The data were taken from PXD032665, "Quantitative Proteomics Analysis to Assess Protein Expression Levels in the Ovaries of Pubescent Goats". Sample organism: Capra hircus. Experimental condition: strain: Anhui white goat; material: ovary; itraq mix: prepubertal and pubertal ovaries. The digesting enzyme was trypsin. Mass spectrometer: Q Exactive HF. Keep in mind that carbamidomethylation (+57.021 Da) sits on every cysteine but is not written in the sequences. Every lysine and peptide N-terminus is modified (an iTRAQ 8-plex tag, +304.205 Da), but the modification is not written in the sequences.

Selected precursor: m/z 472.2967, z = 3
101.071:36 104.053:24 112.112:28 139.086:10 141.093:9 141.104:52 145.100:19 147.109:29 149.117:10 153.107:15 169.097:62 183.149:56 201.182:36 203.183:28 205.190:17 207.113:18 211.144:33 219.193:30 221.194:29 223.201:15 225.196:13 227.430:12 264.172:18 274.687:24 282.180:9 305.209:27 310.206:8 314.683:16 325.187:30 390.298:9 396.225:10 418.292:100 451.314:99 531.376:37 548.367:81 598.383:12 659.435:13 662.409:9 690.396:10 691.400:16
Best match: LLQASFK (98%)
Calculated monoisotopic mass: 1413.8805 Da; Share of listed intensity explained: 30%; Bond coverage: 5 of 6; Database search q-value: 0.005; Neutral mass: 1413.868 Da
Peak assignments:
451.314 → y1
598.383 → y2
418.292 → b1
531.376 → b2
659.435 → b3
390.298 → a1
101.071 → imm. Q
305.209 → tag ion